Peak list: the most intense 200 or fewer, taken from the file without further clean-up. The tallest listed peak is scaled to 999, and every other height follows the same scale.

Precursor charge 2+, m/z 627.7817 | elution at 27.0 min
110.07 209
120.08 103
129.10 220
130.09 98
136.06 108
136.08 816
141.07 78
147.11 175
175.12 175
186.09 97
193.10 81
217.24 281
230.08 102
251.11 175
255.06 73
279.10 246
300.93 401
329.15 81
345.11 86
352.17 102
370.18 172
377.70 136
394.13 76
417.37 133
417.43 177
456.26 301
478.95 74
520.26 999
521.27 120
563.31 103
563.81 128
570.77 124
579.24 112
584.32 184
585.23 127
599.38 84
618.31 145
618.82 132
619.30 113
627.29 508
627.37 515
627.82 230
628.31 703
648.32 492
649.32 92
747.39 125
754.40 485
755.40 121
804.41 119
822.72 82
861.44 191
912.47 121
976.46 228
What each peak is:
175.12	y1 +R
520.26	y4 +PM(+15.99)T
648.32	y5 +Q
747.39	y6 +V
804.41	y7 +G
861.44	y8 +G
976.46	y9 +D
279.10	b2 +YD
394.13	b3 +D
456.26	y4-CH4SO
584.32	y5-CH4SO
912.47	y9-CH4SO
251.11	a2
230.08	int(DGG)
329.15	int(DGGV)
345.11	int(DDGG)
136.08	imm. Y
521.27	y4 M+1
649.32	y5 M+1
Top candidate: YDDGGVQPM(+15.99)TR
Probability correct: 0.99
Molecular formula: C51H79N15O20S | Monoisotopic mass: 1253.5347 Da | Intensity explained: 42% | Bond coverage: 7 of 10 | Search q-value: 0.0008

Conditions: Recorded for this sample: material: bacterial cells; medium: meat simulation medium; time: exponential growth phase. Peptides were generated by digestion with trypsin. The spectra come from Q Exactive HF-X, and fragmentation was by HCD.